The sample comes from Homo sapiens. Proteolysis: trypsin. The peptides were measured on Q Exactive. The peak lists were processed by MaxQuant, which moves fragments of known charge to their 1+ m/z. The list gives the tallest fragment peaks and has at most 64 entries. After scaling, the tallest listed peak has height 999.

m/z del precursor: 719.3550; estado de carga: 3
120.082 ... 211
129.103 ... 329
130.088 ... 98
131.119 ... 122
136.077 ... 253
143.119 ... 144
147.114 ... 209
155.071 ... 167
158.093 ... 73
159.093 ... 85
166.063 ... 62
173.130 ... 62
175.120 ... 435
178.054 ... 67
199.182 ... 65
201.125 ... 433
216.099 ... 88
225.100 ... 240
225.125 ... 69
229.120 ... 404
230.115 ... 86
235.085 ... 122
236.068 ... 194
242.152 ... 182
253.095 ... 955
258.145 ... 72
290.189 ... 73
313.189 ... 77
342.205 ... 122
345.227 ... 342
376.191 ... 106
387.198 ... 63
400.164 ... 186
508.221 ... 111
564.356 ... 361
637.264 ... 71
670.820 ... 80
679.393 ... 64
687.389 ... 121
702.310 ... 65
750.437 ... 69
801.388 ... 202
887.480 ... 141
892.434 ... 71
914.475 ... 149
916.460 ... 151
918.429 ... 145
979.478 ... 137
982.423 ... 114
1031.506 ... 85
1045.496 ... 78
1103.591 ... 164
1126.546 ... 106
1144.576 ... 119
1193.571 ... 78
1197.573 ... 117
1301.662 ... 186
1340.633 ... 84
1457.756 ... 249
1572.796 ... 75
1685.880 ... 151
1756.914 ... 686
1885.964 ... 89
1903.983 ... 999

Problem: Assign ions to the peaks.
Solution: 120.082 imm F; 136.077 imm Y; 158.093 y1-17; 175.120 y1; 201.125 internal-LD-28; 225.100 a2; 229.120 internal-LD; 235.085 b2-18; 253.095 b2; 400.164 b3; 564.356 y4; 887.480 y7; 1301.662 y11; 1457.756 y12; 1572.796 y13; 1685.880 y14; 1756.914 y15; 1885.964 y16-18; 1903.983 y16

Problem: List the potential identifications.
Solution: DHFALDRPSETHADYLLR (98%)

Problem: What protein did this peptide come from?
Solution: E3 ubiquitin-protein ligase XIAP (XIAP, P98170), residues 125 to 142.

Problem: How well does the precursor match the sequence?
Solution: Against the calculated m/z of 719.3555, the error is -0.7 ppm.